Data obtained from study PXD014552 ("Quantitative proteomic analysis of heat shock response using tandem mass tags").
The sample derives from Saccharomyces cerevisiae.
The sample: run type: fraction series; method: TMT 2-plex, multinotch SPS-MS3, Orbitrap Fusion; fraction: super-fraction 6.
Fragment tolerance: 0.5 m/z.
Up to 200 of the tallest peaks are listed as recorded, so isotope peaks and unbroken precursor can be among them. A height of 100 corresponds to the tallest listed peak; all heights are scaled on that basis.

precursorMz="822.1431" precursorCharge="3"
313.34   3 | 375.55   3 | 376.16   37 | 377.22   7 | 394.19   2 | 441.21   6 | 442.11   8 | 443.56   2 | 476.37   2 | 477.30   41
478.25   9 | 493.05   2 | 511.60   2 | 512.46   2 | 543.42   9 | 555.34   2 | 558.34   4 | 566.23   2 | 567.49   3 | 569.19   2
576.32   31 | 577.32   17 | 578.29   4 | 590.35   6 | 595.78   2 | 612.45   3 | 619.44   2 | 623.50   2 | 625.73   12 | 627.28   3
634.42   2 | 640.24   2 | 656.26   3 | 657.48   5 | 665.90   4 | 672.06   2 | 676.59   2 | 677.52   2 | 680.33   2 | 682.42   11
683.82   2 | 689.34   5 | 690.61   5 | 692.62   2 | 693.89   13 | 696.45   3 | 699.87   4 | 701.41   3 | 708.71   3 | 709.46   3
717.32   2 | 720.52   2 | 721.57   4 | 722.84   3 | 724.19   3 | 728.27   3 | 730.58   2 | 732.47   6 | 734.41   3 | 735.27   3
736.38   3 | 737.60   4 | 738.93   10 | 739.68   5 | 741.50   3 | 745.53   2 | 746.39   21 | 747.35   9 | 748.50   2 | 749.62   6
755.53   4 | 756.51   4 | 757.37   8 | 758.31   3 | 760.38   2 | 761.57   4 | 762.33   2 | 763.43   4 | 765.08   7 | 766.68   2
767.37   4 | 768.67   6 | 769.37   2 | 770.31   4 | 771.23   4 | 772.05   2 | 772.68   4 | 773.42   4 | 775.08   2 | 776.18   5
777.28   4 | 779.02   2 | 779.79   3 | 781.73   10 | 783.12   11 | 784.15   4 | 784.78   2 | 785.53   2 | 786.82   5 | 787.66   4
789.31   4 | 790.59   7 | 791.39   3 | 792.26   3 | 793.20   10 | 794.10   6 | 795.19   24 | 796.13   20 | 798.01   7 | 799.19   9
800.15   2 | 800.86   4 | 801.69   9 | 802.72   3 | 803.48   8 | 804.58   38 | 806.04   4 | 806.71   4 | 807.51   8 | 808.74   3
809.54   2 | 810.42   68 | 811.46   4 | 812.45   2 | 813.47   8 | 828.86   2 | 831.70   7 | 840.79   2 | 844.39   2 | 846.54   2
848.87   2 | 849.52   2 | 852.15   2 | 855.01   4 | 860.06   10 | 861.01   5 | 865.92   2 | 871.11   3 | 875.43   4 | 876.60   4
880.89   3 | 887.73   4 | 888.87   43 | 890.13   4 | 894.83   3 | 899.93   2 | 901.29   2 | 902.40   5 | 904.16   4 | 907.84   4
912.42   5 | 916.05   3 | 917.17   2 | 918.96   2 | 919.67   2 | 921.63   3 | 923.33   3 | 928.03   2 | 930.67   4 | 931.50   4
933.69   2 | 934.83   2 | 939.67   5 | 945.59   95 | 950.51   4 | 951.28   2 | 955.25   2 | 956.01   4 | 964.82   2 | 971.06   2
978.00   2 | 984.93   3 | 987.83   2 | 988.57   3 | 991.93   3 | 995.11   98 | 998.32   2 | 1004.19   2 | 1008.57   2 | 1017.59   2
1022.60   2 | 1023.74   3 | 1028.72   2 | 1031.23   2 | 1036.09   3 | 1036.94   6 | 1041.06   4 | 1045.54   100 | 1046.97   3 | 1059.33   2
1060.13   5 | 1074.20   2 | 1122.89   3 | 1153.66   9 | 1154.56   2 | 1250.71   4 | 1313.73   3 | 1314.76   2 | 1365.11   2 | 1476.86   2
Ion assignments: none
Proposed sequence: unassigned